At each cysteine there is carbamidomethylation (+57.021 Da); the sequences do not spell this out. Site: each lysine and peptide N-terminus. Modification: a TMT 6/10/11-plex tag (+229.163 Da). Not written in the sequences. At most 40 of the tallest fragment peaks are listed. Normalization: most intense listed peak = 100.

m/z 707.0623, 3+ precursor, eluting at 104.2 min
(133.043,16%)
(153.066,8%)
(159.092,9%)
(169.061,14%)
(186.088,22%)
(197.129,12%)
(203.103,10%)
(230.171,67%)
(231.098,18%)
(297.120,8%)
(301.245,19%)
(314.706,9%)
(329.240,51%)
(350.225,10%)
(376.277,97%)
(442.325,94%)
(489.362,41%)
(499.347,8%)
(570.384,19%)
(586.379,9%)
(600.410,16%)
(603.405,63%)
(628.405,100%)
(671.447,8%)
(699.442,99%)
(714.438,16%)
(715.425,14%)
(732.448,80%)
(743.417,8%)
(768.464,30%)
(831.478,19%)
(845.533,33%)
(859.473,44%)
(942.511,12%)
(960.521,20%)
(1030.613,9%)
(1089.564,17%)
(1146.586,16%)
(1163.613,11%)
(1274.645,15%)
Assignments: 376.277 y(1) +K, 489.362 y(2) +L, 603.405 y(3) +N, 732.448 y(4) +E, 845.533 y(5) +I, 1030.613 y(7) +GQ, 329.240 b(1) +V, 442.325 b(2) +L, 628.405 b(3) +W, 699.442 b(4) +A, 859.473 b(5) +C, 960.521 b(6) +T, 1089.564 b(7) +E, 1146.586 b(8) +G, 1274.645 b(9) +Q, 586.379 y(3)-NH3, 714.438 y(4)-H2O, 715.425 y(4)-NH3, 942.511 b(6)-H2O, 301.245 a(1), 600.410 a(3), 671.447 a(4), 831.478 a(5), 186.088 GQ internal, 203.103 TE-CO internal, 231.098 TE internal, 133.043 immonium C(cam), 159.092 immonium W, 230.171 cleaved tag
First choice: VLWACTEGQIENLK
Probability: 99%
Chemical formula: C89[13C]8H157N21[15N]2O27S
Matched intensity: 88%
Protein match: Phosphoribosylamine--glycine ligase (purD, B8FP07)
Position in protein: 306-319
Measured neutral mass: 2118.165 Da

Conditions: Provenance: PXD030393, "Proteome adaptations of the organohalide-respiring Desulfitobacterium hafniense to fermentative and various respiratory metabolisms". In terms of species, the sample is from Desulfitobacterium hafniense DCB-2. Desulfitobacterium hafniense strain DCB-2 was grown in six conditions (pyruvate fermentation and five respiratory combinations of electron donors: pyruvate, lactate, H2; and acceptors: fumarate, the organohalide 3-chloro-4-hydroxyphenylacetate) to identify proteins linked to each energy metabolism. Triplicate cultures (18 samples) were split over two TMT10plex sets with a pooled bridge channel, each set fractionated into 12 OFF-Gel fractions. The sample: strain: DCB-2; material: cells; extract: OFF-Gel peptide fraction; fraction: 02. Protease for the digest: trypsin. Mass spectrometer Orbitrap Fusion Lumos, fragmentation HCD.